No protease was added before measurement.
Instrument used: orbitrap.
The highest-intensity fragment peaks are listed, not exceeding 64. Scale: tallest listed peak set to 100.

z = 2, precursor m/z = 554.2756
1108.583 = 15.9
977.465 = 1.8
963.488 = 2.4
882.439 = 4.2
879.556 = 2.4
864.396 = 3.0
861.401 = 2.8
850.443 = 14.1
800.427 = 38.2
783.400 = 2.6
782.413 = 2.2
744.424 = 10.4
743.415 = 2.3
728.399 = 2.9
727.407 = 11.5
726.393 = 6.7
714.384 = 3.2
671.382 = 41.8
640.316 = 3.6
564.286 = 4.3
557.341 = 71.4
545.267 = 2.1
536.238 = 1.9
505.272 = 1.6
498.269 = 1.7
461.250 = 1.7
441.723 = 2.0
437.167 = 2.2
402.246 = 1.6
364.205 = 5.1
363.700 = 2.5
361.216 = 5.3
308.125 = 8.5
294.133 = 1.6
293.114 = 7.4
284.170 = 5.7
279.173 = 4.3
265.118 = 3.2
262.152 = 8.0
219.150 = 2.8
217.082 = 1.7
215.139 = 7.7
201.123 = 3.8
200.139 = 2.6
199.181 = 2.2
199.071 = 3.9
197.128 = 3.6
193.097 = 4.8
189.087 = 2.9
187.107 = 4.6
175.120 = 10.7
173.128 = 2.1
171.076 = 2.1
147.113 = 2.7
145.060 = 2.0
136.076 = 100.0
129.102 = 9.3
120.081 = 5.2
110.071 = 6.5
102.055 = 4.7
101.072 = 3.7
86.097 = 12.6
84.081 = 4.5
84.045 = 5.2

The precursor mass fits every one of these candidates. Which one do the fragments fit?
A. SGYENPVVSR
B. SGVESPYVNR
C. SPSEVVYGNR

Choice A (SGYENPVVSR). Looking at matched b and y ions, we get 11 for A, 3 for B and 1 for C.

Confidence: 99%
Identified fragments: 84.045 imm E-H2O, 102.055 imm E, 136.076 imm Y, 145.060 b2, 175.120 y1, 187.107 int(VS), 197.128 int(PV), 262.152 y2, 265.118 int(YE-CO), 279.173 y5 2+, 293.114 int(YE), 308.125 b3, 361.216 y3, 437.167 b4, 545.267 precursor-H2O 2+, 557.341 y5, 671.382 y6, 782.413 y7-H2O, 783.400 y7-NH3, 800.427 y7, 963.488 y8